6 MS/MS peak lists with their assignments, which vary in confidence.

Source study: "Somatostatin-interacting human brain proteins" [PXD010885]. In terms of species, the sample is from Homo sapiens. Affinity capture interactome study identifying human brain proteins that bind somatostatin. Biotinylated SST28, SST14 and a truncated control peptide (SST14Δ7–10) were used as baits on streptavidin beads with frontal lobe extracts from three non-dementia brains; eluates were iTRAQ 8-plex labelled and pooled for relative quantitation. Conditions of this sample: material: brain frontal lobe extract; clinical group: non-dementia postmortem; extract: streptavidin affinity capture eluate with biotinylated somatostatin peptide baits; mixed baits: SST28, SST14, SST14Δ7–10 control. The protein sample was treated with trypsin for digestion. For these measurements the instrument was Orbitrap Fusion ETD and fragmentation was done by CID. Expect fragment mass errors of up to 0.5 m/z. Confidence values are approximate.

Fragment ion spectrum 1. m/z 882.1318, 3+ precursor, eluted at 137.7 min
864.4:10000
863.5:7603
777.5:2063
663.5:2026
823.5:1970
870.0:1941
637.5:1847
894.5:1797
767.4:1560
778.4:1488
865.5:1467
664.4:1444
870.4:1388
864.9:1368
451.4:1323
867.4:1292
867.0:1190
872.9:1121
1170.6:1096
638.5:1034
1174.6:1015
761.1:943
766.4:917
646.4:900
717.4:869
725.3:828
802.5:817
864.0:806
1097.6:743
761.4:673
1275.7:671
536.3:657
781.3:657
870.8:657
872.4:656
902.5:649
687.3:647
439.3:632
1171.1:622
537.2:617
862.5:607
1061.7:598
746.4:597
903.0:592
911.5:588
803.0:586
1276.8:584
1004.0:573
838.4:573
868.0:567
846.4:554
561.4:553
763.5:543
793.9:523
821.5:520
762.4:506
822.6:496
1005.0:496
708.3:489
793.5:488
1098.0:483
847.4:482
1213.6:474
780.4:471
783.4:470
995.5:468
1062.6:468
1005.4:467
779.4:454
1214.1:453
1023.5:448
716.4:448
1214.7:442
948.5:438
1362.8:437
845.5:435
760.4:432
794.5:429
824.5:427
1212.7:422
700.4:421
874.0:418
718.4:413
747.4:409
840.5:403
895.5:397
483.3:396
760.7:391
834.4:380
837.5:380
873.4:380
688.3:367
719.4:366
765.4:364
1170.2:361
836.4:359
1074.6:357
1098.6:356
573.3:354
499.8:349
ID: [iTRAQ8plex]-IN[Deamidated]TQWLLTSGTTEAN[Deamidated]AWK[iTRAQ8plex], 0.50; [iTRAQ8plex]-INTQ[Deamidated]WLLTSGTTEAN[Deamidated]AWK[iTRAQ8plex], 0.35
Annotation (first sequence):
m/z 451.4: y_1+
m/z 637.5: y_2+
m/z 823.5: y_4+
m/z 894.5: y_5+
m/z 1023.5: y_6+
m/z 948.5: b_5+
m/z 1061.7: b_6+
m/z 1174.6: b_7+
m/z 1275.7: b_8+
m/z 1362.8: b_9+
m/z 761.1: b_11++
m/z 802.5: b_12-H2O++
m/z 867.0: b_13-H2O++
m/z 824.5: y_4+ isotope
m/z 895.5: y_5+ isotope
m/z 1062.6: b_6+ isotope
m/z 1276.8: b_8+ isotope

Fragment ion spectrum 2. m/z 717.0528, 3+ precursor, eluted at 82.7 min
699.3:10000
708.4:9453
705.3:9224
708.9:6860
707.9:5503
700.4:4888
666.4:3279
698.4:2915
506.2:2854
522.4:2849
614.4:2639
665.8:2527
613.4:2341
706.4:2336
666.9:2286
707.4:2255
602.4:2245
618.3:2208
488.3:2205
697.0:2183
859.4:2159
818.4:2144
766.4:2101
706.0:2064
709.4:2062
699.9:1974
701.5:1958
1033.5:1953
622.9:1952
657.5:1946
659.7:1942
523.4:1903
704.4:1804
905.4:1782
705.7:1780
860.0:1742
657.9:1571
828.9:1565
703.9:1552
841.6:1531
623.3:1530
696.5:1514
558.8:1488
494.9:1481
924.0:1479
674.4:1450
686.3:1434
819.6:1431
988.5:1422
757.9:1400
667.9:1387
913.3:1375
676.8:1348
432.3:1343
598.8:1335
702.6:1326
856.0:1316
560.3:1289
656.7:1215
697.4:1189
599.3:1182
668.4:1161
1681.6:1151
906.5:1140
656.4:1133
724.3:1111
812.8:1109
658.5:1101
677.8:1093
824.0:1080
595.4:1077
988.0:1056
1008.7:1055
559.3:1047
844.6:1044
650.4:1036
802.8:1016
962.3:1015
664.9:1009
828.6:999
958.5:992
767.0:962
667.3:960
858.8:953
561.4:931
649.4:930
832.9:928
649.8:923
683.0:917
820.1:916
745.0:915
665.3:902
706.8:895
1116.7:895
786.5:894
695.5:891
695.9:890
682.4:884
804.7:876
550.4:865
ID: K[iTRAQ8plex]QISNLQQSISDAEQR, 0.98
Precursor error: -3.5 ppm
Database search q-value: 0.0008
Annotation:
m/z 432.3: y_3+
m/z 618.3: y_5+
m/z 705.3: y_6+
m/z 818.4: y_7+
m/z 905.4: y_8+
m/z 1033.5: y_9+
m/z 674.4: b_3+
m/z 494.9: b_6++
m/z 1116.7: b_7+
m/z 558.8: b_7++
m/z 622.9: b_8++
m/z 666.4: b_9++
m/z 766.4: b_11++
m/z 824.0: b_12++
m/z 924.0: b_14++
m/z 988.0: b_15++
m/z 657.5: b_3-NH3+ or b_9-H2O++
m/z 819.6: y_7+ isotope
m/z 906.5: y_8+ isotope

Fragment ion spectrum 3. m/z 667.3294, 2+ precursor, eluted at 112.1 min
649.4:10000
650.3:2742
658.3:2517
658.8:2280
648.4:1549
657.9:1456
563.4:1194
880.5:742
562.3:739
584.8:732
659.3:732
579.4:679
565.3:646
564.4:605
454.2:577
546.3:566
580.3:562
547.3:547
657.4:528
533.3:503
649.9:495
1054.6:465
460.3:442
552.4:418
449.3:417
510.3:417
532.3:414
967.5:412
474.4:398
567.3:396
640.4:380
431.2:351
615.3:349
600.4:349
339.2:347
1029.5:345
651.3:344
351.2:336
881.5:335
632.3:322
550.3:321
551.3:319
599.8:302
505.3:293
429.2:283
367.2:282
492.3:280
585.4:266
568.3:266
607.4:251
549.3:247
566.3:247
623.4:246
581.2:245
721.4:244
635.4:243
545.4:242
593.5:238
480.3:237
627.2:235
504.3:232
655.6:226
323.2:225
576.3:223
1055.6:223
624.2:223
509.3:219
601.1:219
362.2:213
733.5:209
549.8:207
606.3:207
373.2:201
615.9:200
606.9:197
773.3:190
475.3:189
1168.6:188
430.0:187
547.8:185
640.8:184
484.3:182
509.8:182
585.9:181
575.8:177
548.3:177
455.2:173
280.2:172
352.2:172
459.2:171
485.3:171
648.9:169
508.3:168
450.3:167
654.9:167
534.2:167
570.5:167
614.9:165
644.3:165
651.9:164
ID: [iTRAQ8plex]-GSLGGGFSSGGF, 0.90
Precursor error: -13.1 ppm
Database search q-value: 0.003
Termini: one end was not made by the enzyme
Annotation:
m/z 367.2: y_4+
m/z 454.2: y_5+
m/z 362.2: b_1+
m/z 449.3: b_2+
m/z 562.3: b_3+
m/z 733.5: b_6+
m/z 880.5: b_7+
m/z 967.5: b_8+
m/z 1054.6: b_9+
m/z 431.2: b_2-H2O+
m/z 648.4: a_5+
m/z 657.9: prec-H2O++
m/z 450.3: b_2+ isotope
m/z 455.2: y_5+ isotope
m/z 881.5: b_7+ isotope
m/z 1055.6: b_9+ isotope

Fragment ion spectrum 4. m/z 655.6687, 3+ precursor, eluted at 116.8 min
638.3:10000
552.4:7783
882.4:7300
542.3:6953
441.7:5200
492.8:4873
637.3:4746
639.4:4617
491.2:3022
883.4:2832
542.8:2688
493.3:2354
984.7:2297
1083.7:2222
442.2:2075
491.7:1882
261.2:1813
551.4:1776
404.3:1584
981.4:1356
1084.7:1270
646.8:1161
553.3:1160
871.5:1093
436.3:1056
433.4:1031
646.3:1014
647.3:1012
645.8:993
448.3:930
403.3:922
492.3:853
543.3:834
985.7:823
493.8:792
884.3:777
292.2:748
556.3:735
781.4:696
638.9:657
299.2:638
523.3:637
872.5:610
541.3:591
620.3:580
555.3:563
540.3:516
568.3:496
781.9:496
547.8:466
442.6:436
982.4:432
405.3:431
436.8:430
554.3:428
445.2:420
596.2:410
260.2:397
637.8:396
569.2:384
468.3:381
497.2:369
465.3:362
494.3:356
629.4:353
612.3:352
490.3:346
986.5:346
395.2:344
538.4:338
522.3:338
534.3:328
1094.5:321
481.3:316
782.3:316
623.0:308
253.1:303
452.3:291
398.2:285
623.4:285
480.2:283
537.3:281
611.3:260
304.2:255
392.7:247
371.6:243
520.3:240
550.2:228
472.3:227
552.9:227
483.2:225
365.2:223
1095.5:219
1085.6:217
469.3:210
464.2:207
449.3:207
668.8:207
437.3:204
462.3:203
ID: [iTRAQ8plex]-VPQLEIVPNS[Phospho]AEER, 0.85
Precursor error: -4.1 ppm
Annotation:
m/z 304.2: y_2+
m/z 882.4: y_7+
m/z 441.7: y_7++
m/z 981.4: y_8+
m/z 491.2: y_8++
m/z 1094.5: y_9+
m/z 547.8: y_9++
m/z 668.8: y_11++
m/z 781.4: y_13++
m/z 404.3: b_1+
m/z 629.4: b_3+
m/z 871.5: b_5+
m/z 436.3: b_5++
m/z 984.7: b_6+
m/z 492.8: b_6++
m/z 1083.7: b_7+
m/z 542.3: b_7++
m/z 392.7: y_7-H3PO4++
m/z 433.4: y_3+ or y_7-NH3++
m/z 405.3: b_1+ isotope
m/z 872.5: b_5+ isotope
m/z 883.4: y_7+ isotope
m/z 982.4: y_8+ isotope
m/z 985.7: b_6+ isotope
m/z 1084.7: b_7+ isotope
m/z 1095.5: y_9+ isotope

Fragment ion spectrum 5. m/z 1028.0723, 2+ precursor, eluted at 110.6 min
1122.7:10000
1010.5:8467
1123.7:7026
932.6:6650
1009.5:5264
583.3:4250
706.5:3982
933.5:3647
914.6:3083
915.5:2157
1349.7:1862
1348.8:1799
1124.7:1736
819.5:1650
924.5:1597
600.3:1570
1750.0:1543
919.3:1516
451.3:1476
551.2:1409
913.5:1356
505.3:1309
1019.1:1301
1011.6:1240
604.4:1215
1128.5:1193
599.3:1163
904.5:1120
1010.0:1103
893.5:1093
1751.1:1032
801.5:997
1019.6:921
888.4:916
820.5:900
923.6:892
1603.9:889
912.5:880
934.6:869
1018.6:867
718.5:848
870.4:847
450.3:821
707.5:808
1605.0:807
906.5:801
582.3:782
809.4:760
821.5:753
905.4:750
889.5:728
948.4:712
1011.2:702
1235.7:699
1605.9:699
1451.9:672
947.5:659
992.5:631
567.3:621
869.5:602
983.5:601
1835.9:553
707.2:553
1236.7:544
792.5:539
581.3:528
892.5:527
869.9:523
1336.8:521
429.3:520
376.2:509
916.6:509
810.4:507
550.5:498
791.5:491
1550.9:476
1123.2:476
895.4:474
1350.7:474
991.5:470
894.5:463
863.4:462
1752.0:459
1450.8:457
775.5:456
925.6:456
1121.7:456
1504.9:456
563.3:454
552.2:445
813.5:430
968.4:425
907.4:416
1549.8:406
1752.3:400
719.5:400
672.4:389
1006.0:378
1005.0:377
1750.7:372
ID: [iTRAQ8plex]-AEVNTIPGFDGVVK[iTRAQ8plex] selected as M+1, 0.90
Annotation:
m/z 451.3: y_1+
m/z 550.5: y_2+
m/z 706.5: y_4+
m/z 821.5: y_5+
m/z 1122.7: y_8+
m/z 1235.7: y_9+
m/z 1336.8: y_10+
m/z 1450.8: y_11+
m/z 775.5: y_12++
m/z 376.2: b_1+
m/z 505.3: b_2+
m/z 604.4: b_3+
m/z 718.5: b_4+
m/z 819.5: b_5+
m/z 932.6: b_6+
m/z 1348.8: b_10+
m/z 1504.9: b_12+
m/z 1603.9: b_13+
m/z 801.5: b_5-H2O+
m/z 914.6: b_6-H2O+
m/z 791.5: a_5+
m/z 904.5: a_6+
m/z 1018.6: prec-H2O++
m/z 1019.6: prec-NH3++
m/z 719.5: b_4+ isotope
m/z 820.5: b_5+ isotope
m/z 933.5: b_6+ isotope
m/z 1236.7: y_9+ isotope
m/z 1349.7: b_10+ isotope
m/z 1605.0: b_13+ isotope

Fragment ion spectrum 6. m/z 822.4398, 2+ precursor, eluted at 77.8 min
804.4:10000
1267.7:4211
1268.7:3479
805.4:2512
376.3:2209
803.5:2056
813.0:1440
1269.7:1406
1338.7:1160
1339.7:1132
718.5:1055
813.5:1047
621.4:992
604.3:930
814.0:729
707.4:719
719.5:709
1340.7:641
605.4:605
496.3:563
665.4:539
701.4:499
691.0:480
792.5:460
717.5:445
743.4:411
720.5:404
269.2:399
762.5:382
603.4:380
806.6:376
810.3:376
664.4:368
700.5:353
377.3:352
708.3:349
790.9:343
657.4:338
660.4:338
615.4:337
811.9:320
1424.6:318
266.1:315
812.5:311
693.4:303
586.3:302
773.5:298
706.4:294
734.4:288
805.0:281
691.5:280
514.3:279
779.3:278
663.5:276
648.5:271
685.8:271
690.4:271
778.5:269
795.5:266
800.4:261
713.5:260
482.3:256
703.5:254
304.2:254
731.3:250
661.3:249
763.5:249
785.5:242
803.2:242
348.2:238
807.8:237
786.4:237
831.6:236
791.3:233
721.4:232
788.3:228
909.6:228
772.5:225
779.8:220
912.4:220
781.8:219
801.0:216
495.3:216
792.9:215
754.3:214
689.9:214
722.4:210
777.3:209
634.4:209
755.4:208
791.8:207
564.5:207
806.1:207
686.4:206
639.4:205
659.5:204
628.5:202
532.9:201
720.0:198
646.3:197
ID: unidentified